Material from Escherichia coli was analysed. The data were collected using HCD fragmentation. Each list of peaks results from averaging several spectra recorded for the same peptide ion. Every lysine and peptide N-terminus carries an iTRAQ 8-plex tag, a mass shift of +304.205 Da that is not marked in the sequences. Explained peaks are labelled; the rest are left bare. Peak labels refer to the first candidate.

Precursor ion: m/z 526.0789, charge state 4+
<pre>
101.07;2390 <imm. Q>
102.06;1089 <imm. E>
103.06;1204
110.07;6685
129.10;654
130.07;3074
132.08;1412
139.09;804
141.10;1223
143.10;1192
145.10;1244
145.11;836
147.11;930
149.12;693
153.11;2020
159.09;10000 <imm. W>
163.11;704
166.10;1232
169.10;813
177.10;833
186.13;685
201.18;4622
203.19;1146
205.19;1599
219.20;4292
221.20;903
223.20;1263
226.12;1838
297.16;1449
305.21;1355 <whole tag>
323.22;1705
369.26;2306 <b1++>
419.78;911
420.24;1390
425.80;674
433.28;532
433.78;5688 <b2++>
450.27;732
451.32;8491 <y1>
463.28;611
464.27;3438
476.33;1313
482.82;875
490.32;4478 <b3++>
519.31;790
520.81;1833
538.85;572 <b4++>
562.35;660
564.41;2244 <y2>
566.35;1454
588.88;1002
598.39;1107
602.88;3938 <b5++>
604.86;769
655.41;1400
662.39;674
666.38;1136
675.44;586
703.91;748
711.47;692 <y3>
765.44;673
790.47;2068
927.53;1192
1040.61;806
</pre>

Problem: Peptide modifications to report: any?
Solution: No, none.

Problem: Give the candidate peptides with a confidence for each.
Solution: KEIPQWFIK
Confidence in the match: 0.99
Next best: none in contention

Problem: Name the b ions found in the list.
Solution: b1, b2, b3, b4 and b5.